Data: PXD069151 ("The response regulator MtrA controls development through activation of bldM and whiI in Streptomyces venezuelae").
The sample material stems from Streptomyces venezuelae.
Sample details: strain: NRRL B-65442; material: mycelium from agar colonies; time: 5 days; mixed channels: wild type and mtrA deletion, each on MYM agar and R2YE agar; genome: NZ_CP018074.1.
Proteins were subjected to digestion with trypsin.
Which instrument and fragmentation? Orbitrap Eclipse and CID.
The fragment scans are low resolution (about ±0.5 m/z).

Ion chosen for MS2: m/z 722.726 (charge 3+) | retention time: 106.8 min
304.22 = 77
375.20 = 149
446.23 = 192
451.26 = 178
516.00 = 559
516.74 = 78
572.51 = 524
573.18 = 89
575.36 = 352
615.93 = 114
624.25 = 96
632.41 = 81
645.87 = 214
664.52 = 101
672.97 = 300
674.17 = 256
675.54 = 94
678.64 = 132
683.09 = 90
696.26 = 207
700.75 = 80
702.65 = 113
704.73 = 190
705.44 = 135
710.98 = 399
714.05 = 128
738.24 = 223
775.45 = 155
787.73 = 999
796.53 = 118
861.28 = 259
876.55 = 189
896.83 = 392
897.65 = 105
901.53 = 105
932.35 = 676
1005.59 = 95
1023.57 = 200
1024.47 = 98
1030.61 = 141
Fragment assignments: 304.22 is y2 | 375.20 is y3 | 446.23 is y4 | 516.00 is b7^2+ | 572.51 is b8^2+ | 575.36 is y5 | 645.87 is b9^2+ | 683.09 is y12^2+ | 775.45 is y7 | 787.73 is b12-H2O^2+ | 796.53 is b12^2+ | 861.28 is b13^2+ | 876.55 is y8 | 896.83 is b14^2+ | 901.53 is b6 | 932.35 is b15^2+ | 1005.59 is y9-H2O | 1023.57 is y9 | 1024.47 is y9 isotope | 1030.61 is b7
Sequence: [TMTpro]-GEPTLVELFTTVEAAER [confident, 99%]
Calculated mass: 2165.1541 Da
Backbone bonds with an ion: 10 of 16
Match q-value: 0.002
Protein's organism: Streptomyces venezuelae
Precursor neutral mass: 2165.156 Da
Cleavage: one end was not made by the enzyme
Order not shown by the fragments: G1-L5, T11-V12, E16-R17